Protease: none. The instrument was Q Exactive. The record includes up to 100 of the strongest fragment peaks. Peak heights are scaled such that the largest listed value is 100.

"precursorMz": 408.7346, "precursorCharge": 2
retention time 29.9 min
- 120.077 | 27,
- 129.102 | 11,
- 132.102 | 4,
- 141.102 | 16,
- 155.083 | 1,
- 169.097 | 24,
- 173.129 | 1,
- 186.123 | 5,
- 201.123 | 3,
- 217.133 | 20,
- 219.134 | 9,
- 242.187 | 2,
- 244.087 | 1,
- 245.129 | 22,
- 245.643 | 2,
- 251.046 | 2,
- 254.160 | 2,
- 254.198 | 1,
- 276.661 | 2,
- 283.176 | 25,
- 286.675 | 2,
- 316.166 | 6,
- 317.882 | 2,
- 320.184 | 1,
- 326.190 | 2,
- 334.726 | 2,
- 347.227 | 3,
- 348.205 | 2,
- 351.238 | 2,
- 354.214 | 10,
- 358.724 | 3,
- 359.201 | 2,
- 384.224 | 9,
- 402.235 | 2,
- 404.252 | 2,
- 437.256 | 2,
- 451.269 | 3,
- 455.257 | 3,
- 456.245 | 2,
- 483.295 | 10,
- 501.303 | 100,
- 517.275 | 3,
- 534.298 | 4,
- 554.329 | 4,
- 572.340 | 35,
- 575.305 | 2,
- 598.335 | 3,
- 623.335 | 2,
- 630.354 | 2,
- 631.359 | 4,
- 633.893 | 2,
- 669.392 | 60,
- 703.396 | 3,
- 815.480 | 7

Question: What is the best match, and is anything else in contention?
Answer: FPAPGKTV
Conf.: very strong

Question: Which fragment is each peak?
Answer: 219.134 [y2] | 347.227 [y3] | 404.252 [y4] | 501.303 [y5] | 572.340 [y6] | 286.675 [y6^2] | 669.392 [y7] | 245.129 [b2] | 316.166 [b3] | 598.335 [b6] | 201.123 [y2-H2O] | 483.295 [y5-H2O] | 554.329 [y6-H2O] | 217.133 [a2] | 141.102 [PA-CO internal] | 155.083 [PG internal] | 169.097 [PA internal] | 186.123 [GK internal] | 283.176 [PGK internal] | 354.214 [APGK internal] | 384.224 [PGKT internal] | 451.269 [PAPGK internal]

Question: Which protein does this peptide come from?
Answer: DENN domain-containing protein 2D (DENND2D, Q9H6A0), residues 196 to 203.

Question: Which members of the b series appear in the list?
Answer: b2, b3 and b6.